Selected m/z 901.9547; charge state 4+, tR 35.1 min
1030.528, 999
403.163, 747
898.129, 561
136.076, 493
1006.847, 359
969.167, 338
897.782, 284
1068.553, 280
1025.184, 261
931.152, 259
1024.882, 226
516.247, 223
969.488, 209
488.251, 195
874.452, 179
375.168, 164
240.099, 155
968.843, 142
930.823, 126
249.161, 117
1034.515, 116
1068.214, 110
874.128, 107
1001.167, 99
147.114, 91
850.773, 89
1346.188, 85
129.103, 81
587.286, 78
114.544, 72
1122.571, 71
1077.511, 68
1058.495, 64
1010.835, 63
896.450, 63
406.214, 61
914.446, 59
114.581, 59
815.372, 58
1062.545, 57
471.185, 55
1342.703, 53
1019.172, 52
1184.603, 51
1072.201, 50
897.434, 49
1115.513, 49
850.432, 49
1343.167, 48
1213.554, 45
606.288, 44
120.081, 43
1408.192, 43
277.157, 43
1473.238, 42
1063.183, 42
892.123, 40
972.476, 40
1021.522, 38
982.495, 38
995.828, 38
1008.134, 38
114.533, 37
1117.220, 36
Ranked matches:
1) (-17.03)-QQYIANNVAAAEEERKQAEALRQQYLAEMQK, probability 90%
PTMs: cyclisation to pyroglutamate on the N-terminus
Molecular formula: C154H246N46O52S
Calculated monoisotopic mass: 3603.7740 Da
Explained intensity: 61%
Bonds covered: 11 of 30
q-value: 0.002
Measured neutral mass: 3603.790 Da
Residues whose order the peaks leave open: Q1-Q2, A11-L26, A27-E28, M29-Q30
Fragment ions:
y27+++ 1030.53
b3 403.16
immonium Y 136.08
y26+++ 1006.85
y23+++ 897.78
y28+++ iso1 1068.55
y24+++ iso1 931.15
b4 516.25
a4 488.25
a3 375.17
b2 240.10
y25+++ 968.84
y24+++ 930.82
int. YI-CO 249.16
y28+++ 1068.21
y1 147.11
y21+++ iso1 850.77
y23++ 1346.19
y1-H2O 129.10
b5 587.29
y29+++ 1122.57
y3 406.21
b8 914.45
b7 815.37
y21+++ 850.43
y5 606.29
int. YI 277.16

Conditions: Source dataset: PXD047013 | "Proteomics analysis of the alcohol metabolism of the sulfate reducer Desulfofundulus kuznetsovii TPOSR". Organism of origin: Desulfofundulus sp. TPOSR. Conditions of this sample: strain: TPOSR (DSM 110707); genome: GCF_011393055.1; material: cells; treatment: lactate (20 mM) as electron donor; time: mid-exponential phase. Proteolysis was carried out with trypsin. Instrument used: Orbitrap Exploris 480. Fragmentation used: HCD.